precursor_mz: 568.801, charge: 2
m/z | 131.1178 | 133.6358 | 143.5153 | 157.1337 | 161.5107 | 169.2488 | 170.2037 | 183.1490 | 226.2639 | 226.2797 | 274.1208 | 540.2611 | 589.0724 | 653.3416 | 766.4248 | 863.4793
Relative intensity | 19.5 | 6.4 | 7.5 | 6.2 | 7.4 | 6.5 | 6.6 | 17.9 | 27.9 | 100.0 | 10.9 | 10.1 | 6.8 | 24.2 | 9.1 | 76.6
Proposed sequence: LC(cam)PILAMYR, probability 99%
Modified residues: carbamidomethylation on C2
Calculated monoisotopic mass: 1135.5882 Da
Explained intensity: 38%
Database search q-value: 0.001
Residues whose order the peaks leave open: L1-C2, A6-R9
Fragment assignments: 540.2611: y4 | 653.3416: y5 | 766.4248: y6 | 863.4793: y7 | 274.1208: b2

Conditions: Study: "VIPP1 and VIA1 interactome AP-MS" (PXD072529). Species listed for the study: Synechocystis sp. PCC 6803 and Chlamydomonas reinhardtii. Sample conditions: extract: co-immunoprecipitation eluate, in-gel trypsin digest. Protein cleavage by trypsin. Ion dissociation was performed by HCD.